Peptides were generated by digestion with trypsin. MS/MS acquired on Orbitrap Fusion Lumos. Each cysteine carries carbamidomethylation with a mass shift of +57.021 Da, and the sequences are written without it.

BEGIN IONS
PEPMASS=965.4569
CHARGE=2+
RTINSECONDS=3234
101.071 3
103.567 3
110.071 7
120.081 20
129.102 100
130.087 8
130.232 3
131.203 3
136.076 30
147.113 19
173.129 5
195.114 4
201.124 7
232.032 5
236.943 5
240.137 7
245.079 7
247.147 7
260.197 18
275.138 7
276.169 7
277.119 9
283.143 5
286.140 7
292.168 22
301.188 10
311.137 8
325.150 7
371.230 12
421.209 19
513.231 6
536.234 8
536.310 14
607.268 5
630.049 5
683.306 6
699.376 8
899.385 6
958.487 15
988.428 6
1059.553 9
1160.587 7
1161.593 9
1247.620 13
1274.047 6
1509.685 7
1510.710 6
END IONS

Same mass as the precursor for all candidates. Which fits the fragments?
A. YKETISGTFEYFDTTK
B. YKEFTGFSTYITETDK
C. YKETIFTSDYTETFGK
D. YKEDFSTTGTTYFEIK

D = YKEDFSTTGTTYFEIK. Per candidate, the matched b and y ions number 4 for A, 4 for B, 4 for C and 12 for D.

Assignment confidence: firm
Matched peaks: y1 at 147.11; y2 at 260.20; y4 at 536.31; y5 at 699.38; y8 at 958.49; y9 at 1059.55; y10 at 1160.59; y11 at 1247.62; b2 at 292.17; b3 at 421.21; b4 at 536.23; b5 at 683.31; y1-18 at 129.10; y1-17 at 130.09; y3-18 at 371.23; b2-17 at 275.14; b11-18^2 at 607.27; ED internal at 245.08; FE internal at 277.12; YF-28 internal at 283.14; YF internal at 311.14; imm F at 120.08; imm Y at 136.08; y10+i at 1161.59